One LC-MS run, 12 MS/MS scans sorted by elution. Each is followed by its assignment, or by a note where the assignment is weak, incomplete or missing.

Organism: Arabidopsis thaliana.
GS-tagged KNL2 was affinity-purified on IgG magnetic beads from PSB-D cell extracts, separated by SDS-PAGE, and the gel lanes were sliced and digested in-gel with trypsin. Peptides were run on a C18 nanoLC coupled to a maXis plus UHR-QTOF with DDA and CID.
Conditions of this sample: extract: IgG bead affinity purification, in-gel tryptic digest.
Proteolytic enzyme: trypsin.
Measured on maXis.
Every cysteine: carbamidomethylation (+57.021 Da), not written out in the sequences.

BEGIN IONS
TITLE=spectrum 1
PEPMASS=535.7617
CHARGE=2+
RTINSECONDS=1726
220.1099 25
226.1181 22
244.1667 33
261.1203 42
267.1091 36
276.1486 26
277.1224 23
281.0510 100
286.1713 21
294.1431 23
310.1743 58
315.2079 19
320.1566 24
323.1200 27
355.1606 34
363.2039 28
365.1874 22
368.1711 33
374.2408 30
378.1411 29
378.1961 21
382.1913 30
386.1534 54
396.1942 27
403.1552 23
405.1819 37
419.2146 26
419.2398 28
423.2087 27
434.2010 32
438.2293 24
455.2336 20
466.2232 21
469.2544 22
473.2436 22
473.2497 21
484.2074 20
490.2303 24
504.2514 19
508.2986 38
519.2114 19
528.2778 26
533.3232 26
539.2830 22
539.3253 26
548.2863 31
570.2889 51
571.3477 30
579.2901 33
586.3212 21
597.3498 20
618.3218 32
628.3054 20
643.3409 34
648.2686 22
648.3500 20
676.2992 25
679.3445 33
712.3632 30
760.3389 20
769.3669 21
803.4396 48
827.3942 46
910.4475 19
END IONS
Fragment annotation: 226.12 = b2-H2O; 310.17 = y2; 570.29 = y4; 712.36 = y6; 827.39 = y7
Top candidate: DKDAAPYYK
Probability correct: 0.80
Competing matches: anything else - 0.20
Measured neutral mass: 1069.509 Da

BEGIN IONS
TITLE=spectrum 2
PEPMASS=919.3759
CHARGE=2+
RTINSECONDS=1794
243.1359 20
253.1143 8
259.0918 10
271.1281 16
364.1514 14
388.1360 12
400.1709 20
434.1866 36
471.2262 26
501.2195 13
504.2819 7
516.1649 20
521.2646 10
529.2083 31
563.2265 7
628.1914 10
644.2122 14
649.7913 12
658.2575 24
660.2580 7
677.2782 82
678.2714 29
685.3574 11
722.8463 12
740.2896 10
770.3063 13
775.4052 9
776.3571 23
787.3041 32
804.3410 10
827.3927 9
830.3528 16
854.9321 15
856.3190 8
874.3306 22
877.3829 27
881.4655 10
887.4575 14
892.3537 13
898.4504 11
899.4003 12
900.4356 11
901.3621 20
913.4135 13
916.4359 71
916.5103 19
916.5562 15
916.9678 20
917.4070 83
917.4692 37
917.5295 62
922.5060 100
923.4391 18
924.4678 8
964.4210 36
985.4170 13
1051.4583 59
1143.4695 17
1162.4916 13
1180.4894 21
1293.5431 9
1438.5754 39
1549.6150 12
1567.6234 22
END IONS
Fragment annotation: 243.14 = a2; 253.11 = b2-H2O; 259.09 = int. EE; 271.13 = b2; 388.14 = int. EEE; 400.17 = b3; 434.19 = y4; 501.22 = a4; 529.21 = b4; 563.23 = y5; 658.26 = b5; 660.26 = y6-NH3; 677.28 = y6; 776.36 = y7; 787.30 = b6; 856.32 = b7-H2O; 874.33 = b7; 877.38 = y8; 964.42 = y9; 1051.46 = y10; 1143.47 = b10-H2O; 1162.49 = y11-H2O; 1180.49 = y11; 1438.58 = y13; 1549.62 = y14-H2O; 1567.62 = y14
Top candidate: (ac)-VEEEEESSTVNEGDDK
Probability correct: 0.85
Competing matches: anything else - 0.15
Chemical formula: C72H112N18O38 | Calculated mass: 1836.7385 Da | Measured neutral mass: 1836.737 Da

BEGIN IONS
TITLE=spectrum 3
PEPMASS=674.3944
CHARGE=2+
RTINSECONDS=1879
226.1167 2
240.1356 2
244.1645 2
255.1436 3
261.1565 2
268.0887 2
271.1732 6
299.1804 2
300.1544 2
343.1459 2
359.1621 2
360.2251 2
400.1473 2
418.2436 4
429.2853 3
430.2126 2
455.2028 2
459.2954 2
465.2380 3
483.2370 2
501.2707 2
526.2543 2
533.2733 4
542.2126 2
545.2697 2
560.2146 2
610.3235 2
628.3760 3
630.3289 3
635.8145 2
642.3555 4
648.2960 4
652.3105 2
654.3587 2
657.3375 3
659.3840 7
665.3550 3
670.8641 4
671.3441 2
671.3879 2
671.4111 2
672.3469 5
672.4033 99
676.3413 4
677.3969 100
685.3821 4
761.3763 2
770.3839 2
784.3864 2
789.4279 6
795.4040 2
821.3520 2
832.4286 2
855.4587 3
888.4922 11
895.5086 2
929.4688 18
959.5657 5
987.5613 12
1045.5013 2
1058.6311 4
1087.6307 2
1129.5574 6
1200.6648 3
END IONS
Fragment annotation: 261.16 = y2; 360.23 = y3; 459.30 = y4; 642.36 = b6; 789.43 = b7; 888.49 = b8; 959.57 = a9; 987.56 = b9; 1200.66 = b11
Top candidate: RVLSGEFVVVNK selected as M+1
Probability correct: 0.80
Competing matches: anything else - 0.20
Measured neutral mass: 1346.774 Da (M+1 peak)

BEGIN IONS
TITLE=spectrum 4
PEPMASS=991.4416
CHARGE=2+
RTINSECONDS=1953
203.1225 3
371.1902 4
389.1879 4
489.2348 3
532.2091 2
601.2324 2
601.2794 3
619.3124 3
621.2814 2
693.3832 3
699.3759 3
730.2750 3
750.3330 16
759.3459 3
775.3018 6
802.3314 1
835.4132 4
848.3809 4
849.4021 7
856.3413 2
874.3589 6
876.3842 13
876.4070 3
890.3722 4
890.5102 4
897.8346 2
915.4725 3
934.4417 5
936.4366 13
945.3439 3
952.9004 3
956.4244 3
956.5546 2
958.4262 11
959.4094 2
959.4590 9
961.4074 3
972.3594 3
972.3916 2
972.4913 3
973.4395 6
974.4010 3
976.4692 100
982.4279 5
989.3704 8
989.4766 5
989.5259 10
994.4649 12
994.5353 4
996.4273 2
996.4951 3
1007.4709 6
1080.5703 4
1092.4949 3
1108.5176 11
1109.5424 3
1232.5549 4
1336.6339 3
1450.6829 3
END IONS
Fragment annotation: 203.12 = a2; 532.21 = b5; 750.33 = y9; 775.30 = b7; 849.40 = y10; 856.34 = b8-H2O; 874.36 = b8; 876.38 = y19++; 936.44 = y11; 982.43 = precursor-H2O++; 989.48 = y12-H2O; 1007.47 = y12; 1108.52 = y13; 1232.55 = b12; 1336.63 = y15; 1450.68 = y16
Top candidate: MVGEN(deam)NEVTASVGGGSSGNSK
Probability correct: 0.85
Competing matches: anything else - 0.15
Chemical formula: C77H128N24O35S | Calculated mass: 1980.8695 Da | Measured neutral mass: 1980.869 Da

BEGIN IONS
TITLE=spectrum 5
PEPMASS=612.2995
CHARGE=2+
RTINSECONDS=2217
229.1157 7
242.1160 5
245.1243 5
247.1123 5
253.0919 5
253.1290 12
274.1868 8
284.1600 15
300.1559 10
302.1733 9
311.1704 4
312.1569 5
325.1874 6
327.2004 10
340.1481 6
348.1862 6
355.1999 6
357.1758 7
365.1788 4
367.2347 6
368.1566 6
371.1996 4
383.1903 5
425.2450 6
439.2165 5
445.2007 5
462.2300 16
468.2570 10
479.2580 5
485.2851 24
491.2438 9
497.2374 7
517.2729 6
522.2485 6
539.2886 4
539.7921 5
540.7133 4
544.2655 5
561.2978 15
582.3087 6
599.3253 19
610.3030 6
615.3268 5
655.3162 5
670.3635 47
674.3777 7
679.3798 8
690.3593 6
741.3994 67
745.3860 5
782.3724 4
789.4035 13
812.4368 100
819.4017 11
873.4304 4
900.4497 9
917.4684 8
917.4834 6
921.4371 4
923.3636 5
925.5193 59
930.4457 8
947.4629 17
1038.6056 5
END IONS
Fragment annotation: 229.12 = b2; 253.13 = y2; 300.16 = b3; 368.16 = y3; 371.20 = b4; 782.37 = y7
Top candidate: IDAAATEALDPH
Probability correct: 0.60
Competing matches: anything else - 0.40
Measured neutral mass: 1222.584 Da

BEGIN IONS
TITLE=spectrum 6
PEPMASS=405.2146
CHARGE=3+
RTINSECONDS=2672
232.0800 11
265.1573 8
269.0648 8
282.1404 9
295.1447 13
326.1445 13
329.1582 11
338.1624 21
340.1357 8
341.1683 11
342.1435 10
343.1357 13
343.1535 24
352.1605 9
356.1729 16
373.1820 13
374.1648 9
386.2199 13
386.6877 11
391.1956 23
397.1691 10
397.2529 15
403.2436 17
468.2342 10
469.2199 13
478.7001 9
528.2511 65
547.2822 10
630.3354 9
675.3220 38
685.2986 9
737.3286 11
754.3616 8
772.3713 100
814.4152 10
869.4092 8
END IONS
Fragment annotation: 329.16 = y5-H2O++; 338.16 = y5++; 373.18 = y3-H2O; 374.16 = y3-NH3; 386.69 = y6++; 391.20 = y3; 469.22 = int. PFHS; 528.25 = y4; 675.32 = y5; 754.36 = y6-H2O; 772.37 = y6
Top candidate: LTLNPFHSER
Probability correct: 0.80
Competing matches: anything else - 0.20
Measured neutral mass: 1212.622 Da

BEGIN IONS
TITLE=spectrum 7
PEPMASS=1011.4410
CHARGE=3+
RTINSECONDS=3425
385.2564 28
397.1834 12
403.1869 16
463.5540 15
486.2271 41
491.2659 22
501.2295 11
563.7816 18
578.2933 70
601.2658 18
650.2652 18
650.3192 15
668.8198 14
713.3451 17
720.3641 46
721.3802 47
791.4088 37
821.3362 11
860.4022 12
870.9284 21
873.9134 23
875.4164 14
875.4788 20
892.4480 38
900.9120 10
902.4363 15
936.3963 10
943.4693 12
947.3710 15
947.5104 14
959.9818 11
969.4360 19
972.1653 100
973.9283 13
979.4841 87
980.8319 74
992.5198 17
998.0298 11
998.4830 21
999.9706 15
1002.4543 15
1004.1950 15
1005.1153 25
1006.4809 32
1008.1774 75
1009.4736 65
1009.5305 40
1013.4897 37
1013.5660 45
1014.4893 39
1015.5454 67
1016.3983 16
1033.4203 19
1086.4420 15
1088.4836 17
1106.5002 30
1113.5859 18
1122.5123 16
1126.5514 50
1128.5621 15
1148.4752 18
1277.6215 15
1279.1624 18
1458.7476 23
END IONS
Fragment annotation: 397.18 = b4-H2O; 486.23 = b5; 491.27 = y5; 563.78 = y12++; 578.29 = y6; 601.27 = b6; 720.36 = y8; 791.41 = y9; 821.34 = b8; 875.42 = y10-NH3; 892.45 = y10; 979.48 = y11; 1016.40 = b10-NH3; 1033.42 = b10; 1106.50 = y23++; 1126.55 = y12
Top candidate: NQTAAN(deam)GYPDPSSGEDSDVFSTAAASAAAMK
Probability correct: 0.85
Competing matches: anything else - 0.15
Chemical formula: C125H190N34O52S | Calculated mass: 3031.2989 Da | Measured neutral mass: 3031.301 Da

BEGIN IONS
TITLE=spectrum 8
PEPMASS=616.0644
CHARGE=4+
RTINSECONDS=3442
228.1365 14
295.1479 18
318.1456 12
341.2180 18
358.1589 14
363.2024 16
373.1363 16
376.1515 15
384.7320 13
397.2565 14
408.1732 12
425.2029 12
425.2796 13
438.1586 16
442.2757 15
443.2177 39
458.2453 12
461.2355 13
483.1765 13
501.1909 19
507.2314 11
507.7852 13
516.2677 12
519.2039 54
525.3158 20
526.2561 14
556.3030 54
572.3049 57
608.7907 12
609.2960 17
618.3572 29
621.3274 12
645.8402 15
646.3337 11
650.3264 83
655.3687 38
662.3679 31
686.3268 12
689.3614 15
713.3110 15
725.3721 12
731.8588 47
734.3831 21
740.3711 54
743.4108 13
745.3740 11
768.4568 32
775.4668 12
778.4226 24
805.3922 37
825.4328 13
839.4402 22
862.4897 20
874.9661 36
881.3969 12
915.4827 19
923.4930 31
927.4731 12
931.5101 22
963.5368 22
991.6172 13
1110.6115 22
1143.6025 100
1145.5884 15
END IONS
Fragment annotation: 358.16 = int. IED; 363.20 = int. PPPA; 373.14 = b4-H2O; 397.26 = y3; 501.19 = b5-H2O; 516.27 = int. LHQH; 519.20 = b5; 525.32 = y4; 662.37 = y5; 713.31 = b7; 725.37 = y12-H2O++; 734.38 = y12++; 775.47 = y6; 862.49 = y7; 874.97 = y15++; 881.40 = b9; 923.49 = y16++; 963.54 = y8; 1110.61 = y9
Top candidate: TSN(deam)SQPPPAIEDLFTSLHQHIK
Probability correct: 0.90
Chemical formula: C109H169N29O36 | Calculated mass: 2460.2285 Da | Measured neutral mass: 2460.228 Da

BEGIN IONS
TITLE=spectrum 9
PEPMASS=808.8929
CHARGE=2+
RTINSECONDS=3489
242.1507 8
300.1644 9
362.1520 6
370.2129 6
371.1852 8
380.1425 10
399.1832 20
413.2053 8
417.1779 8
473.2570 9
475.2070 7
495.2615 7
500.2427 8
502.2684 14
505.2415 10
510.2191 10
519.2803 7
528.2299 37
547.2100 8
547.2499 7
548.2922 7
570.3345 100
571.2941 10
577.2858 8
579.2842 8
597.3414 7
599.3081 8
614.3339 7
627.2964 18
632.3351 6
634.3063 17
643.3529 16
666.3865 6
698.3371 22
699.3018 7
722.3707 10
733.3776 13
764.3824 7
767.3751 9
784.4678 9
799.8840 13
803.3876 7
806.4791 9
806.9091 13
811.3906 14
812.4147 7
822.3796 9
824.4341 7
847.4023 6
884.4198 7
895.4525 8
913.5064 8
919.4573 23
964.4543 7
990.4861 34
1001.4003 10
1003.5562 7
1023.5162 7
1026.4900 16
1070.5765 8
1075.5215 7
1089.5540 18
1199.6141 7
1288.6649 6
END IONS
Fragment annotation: 399.18 = b4; 510.22 = b5-H2O; 519.28 = y5; 528.23 = b5; 599.31 = a6; 627.30 = b6; 634.31 = y6; 698.34 = b7; 733.38 = y7; 799.88 = precursor-H2O++; 884.42 = b8; 919.46 = y8; 990.49 = y9; 1089.55 = y10
Top candidate: (+26)-LGDSEVAWVDSEVGK
Probability correct: 0.85
Competing matches: anything else - 0.15
Calculated mass: 1615.7730 Da | Measured neutral mass: 1615.771 Da

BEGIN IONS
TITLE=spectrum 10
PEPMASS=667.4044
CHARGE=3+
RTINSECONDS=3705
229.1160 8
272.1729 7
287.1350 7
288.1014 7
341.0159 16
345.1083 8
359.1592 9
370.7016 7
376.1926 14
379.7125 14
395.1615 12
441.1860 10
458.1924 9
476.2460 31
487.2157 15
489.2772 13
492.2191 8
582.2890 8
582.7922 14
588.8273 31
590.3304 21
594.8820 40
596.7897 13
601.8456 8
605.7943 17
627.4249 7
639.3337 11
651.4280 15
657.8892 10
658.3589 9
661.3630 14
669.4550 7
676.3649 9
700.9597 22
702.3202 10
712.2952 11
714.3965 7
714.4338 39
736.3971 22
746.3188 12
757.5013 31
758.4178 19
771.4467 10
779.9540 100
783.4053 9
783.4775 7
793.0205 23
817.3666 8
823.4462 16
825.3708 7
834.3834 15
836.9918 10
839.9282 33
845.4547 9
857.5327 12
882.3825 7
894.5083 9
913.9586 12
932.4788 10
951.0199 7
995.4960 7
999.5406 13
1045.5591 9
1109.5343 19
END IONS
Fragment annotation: 272.17 = y2; 287.14 = b3; 487.22 = b5; 582.29 = b6-H2O; 594.88 = y11++; 651.43 = y12++; 700.96 = y13++; 757.50 = y14++; 793.02 = y15++; 857.53 = y16++
Top candidate: SAQEAIVLPPLVALAVRPR
Probability correct: 0.90
Chemical formula: C91H158N26O24 | Calculated mass: 1999.1942 Da | Measured neutral mass: 1999.191 Da

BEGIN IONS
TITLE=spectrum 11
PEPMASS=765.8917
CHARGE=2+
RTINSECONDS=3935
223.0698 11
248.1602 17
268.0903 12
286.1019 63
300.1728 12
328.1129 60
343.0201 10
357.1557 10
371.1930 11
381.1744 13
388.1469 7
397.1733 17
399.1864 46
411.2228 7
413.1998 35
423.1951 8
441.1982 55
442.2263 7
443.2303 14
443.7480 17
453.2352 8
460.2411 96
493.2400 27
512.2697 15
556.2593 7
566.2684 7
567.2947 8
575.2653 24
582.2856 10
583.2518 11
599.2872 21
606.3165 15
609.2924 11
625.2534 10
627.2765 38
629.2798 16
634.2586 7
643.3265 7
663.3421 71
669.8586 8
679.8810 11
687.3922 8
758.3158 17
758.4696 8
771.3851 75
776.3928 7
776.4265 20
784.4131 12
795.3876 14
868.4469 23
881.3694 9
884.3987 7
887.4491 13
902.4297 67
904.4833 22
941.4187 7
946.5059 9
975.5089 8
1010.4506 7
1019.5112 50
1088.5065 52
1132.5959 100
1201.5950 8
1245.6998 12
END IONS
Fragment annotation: 268.09 = b2-H2O; 286.10 = b2; 371.19 = a3; 381.17 = b3-H2O; 399.19 = b3; 443.75 = y9-H2O++; 493.24 = y5; 512.27 = b4; 606.32 = y6; 609.29 = b5-H2O; 663.34 = y7; 776.43 = y8; 868.45 = b7; 887.45 = y9-NH3; 904.48 = y9; 1019.51 = y10; 1132.60 = y11; 1245.70 = y12
Top candidate: (ac)-DQILDQLGLGSSSR
Probability correct: 0.85
Competing matches: anything else - 0.15
Chemical formula: C63H107N19O25 | Calculated mass: 1529.7686 Da | Measured neutral mass: 1529.769 Da

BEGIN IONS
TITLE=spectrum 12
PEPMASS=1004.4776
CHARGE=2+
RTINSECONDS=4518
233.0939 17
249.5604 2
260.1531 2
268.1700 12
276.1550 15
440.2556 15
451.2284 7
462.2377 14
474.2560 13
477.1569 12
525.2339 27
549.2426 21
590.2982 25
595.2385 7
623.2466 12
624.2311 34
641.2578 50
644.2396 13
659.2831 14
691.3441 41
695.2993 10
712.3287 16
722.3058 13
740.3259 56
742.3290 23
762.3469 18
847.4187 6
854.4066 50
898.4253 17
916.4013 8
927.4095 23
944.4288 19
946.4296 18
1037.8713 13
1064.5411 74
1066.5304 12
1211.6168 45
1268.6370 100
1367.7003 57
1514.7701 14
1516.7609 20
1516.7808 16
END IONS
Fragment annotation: 276.16 = y2; 462.24 = int. SQFV; 477.16 = b4-NH3; 590.30 = y4; 623.25 = b5-H2O; 624.23 = b5-NH3; 641.26 = b5; 691.34 = y5; 712.33 = a6; 722.31 = b6-H2O; 740.33 = b6; 854.41 = y6; 944.43 = b8; 1064.54 = y8; 1211.62 = y9; 1268.64 = y10; 1367.70 = y11; 1514.77 = y12
Top candidate: N(deam)YSQFVGFPIYTWQEK
Probability correct: 0.90
Chemical formula: C97H130N20O27 | Calculated mass: 2006.9414 Da | Measured neutral mass: 2006.941 Da